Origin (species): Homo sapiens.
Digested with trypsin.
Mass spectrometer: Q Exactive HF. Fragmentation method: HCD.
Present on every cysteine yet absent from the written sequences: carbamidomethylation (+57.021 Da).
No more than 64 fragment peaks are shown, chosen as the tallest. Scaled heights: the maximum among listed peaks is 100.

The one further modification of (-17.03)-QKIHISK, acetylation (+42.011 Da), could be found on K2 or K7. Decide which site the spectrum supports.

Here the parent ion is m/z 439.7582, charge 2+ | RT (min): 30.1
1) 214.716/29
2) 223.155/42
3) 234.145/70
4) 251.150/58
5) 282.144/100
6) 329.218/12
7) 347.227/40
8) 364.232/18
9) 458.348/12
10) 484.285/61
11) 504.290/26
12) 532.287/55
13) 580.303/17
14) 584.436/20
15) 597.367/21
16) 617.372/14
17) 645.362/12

The ions y2 at 234.145, b2 at 282.144 and y4 at 484.285 fit K2 and not K7. The site of modification is K2; the peptide is (-17.03)-QK(+42.01)IHISK.

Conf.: almost certain, 98%
Matched peaks: 223.155 -> internal IH-CO; 234.145 -> y2; 251.150 -> internal IH; 282.144 -> b2; 329.218 -> y3-H2O; 347.227 -> y3; 364.232 -> internal IHI; 484.285 -> y4; 504.290 -> a4; 532.287 -> b4; 597.367 -> y5; 617.372 -> a5; 645.362 -> b5